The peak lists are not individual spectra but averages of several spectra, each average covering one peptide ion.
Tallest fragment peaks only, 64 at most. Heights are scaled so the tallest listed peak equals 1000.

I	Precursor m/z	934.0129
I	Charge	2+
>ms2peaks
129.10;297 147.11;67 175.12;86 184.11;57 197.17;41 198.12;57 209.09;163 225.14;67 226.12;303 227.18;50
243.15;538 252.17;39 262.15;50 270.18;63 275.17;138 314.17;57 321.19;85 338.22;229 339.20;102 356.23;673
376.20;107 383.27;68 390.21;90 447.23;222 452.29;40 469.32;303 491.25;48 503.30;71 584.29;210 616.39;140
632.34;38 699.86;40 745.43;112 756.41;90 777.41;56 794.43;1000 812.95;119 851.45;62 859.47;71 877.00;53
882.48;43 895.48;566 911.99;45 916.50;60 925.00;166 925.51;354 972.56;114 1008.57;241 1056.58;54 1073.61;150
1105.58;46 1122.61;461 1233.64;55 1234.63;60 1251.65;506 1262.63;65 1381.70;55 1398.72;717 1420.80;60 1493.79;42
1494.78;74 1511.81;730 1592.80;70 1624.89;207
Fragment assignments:
y1 +R: 175.12
y2 +S: 262.15
y3 +N: 376.20
y4 +A: 447.23
y5 +H: 584.29
y7 +PL: 794.43
y8 +T: 895.48
y9 +L: 1008.57
y10 +N: 1122.61
y11 +E: 1251.65
y12 +F: 1398.72
y12^2: 699.86
y13 +L: 1511.81
y13^2: 756.41
y14 +I: 1624.89
y14^2: 812.95
y15^2 +K: 877.00
b2 +NK: 243.15
b3 +I: 356.23
b4 +L: 469.32
b5 +F: 616.39
b6 +E: 745.43
b7 +N: 859.47
b8 +L: 972.56
b9 +T: 1073.61
b12 +PLH: 1420.80
y7-NH3: 777.41
y10-NH3: 1105.58
y11-H2O: 1233.64
y11-NH3: 1234.63
y12-NH3: 1381.70
y13-H2O: 1493.79
y13-NH3: 1494.78
b2-H2O: 225.14
b2-NH3: 226.12
b3-H2O: 338.22
b3-NH3: 339.20
b4-NH3: 452.29
b9-NH3: 1056.58
precursor-NH3^2: 925.51
int. IL: 227.18
int. LFE: 390.21
int. ILFE: 503.30
Proposed peptides: {"NKILFENLTPLHANSR": 0.99}
Modifications: none
Molecular formula: C83H135N25O24
Calculated monoisotopic mass: 1866.0112 Da
Explained intensity: 84%
Backbone bonds with an ion: 14 of 15
Protein match: Transcription termination factor Rho (rho, P0AG30)
Position in protein: 129-144
Taxon: Escherichia coli
Order not shown by the fragments: P10-L11

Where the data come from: The sample was sourced from Escherichia coli. Dissociation method: HCD.